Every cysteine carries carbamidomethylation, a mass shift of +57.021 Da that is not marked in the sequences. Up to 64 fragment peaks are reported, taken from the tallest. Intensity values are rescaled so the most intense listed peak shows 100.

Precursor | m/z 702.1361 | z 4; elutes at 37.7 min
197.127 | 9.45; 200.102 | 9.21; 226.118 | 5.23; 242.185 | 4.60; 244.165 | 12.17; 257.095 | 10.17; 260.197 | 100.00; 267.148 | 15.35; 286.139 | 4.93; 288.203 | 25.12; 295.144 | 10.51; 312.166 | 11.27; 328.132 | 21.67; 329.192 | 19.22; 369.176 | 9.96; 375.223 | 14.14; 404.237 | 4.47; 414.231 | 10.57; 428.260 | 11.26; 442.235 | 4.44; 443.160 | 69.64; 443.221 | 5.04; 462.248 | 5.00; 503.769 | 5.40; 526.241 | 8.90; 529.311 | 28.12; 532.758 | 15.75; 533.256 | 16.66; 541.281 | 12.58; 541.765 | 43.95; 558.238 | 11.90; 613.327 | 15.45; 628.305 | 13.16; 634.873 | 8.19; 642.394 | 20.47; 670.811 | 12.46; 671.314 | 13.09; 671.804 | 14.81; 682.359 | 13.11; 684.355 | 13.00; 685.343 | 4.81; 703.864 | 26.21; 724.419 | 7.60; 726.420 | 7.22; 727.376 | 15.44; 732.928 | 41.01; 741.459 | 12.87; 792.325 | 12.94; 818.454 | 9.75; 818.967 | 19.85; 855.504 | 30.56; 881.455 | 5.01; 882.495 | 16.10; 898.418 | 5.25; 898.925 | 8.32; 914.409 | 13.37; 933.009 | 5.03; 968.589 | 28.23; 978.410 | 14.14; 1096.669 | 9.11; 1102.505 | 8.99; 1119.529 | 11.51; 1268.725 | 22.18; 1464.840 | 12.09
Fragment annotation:
286.14,int(ADV)
312.17,y3-NH3
329.19,y3
369.18,int(PVGD)
414.23,int(KADV)
428.26,y4
442.24,b4
443.22,int(QKAD)
462.25,b9-H2O^2+
529.31,y5
541.28,b11-H2O^2+
613.33,b19^3+
628.31,b6
634.87,y12^2+
642.39,y6
724.42,y14-NH3^2+
727.38,b7
732.93,y14^2+
741.46,y7
818.45,y16^2+
855.50,y8
882.50,y18^2+
933.01,y19^2+
968.59,y9
1096.67,y10
1268.73,y12
1464.84,y14
Possible peptides:
  [Carbamyl]-AAQKADVLTTGAGNPVGDKLNVITVGPR 0.99
Molecular formula: C120H205N37O40; Precursor error: +0.3 ppm; Explained intensity: 39%; Bond coverage: 16 of 27; Protein: Catalase (CAT, P04040); Location: 20-47; Organism: Homo sapiens; Order taken from the database: A1-K4, A5-D6, L8-T9, G11-A12, G13-N14, P15-V16, G17-D18, G26-R28

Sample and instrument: organism=Homo sapiens. The sample: material: lung tissue; clinical group: adjacent non-tumor lung; method: label-free LC-MS/MS, Q Exactive, basic reversed-phase fractionation; fraction: bRPLC fraction 07. The protease used was trypsin. The fragmentation method was HCD.